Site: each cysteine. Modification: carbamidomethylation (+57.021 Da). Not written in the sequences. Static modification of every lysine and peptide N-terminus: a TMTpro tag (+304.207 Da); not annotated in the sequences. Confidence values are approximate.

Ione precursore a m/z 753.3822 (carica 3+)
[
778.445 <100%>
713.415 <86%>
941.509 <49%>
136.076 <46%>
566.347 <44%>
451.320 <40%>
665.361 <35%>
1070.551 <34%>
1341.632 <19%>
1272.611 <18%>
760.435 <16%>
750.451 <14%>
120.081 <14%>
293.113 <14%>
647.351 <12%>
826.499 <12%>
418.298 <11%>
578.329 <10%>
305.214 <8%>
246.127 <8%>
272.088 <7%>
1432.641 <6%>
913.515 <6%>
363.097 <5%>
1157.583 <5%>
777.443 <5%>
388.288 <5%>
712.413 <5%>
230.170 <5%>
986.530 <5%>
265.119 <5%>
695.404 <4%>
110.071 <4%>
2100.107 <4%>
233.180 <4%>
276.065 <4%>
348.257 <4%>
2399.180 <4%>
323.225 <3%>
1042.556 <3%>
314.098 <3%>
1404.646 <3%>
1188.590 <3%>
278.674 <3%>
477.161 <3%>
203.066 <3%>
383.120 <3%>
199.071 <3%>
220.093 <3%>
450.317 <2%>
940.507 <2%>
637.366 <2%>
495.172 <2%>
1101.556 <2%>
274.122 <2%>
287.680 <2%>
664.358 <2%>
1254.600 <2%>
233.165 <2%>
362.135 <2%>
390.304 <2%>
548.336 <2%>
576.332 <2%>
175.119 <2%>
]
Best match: LCSLYESDCIFDK [99%]
Modifications: only the fixed ones | Molecular formula: C87[13C]14H158N18[15N]4O31S2 | Theoretical neutral mass: 2257.1256 Da | Precursor error: -0.4 ppm | Protein match: Serine/threonine-protein phosphatase 2A 55 kDa regulatory subunit B gamma isoform (Ppp2r2c, P97888) | Organism: Rattus norvegicus | Measured neutral mass: 2257.125 Da | Order not fixed by the main ion series: none
Explained peaks:
451.320  y1
566.347  y2
713.415  y3
826.499  y4
986.530  y5
1101.556  y6
1188.590  y7
418.298  b1
578.329  b2
665.361  b3
778.445  b4
941.509  b5
1070.551  b6
1157.583  b7
1272.611  b8
1432.641  b9
548.336  y2-H2O
695.404  y3-H2O
647.351  b3-H2O
760.435  b4-H2O
1254.600  b8-H2O
390.304  a1
637.366  a3
750.451  a4
913.515  a5
1042.556  a6
1404.646  a9
203.066  int(SD)
246.127  int(CI-CO)
265.119  int(YE-CO)
274.122  int(CI)
276.065  int(DC)
293.113  int(YE)
363.097  int(SDC)
495.172  int(YESD)
120.081  imm F
136.076  imm Y
305.214  whole tag

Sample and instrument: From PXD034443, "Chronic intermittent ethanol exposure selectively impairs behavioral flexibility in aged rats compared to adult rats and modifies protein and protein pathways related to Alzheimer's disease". Organism of origin: Rattus norvegicus. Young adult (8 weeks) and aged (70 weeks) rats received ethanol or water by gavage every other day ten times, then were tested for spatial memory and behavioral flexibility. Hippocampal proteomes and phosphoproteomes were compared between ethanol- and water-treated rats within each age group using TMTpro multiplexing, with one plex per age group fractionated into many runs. The protein sample was treated with trypsin for digestion. The measurements were made on Q Exactive HF.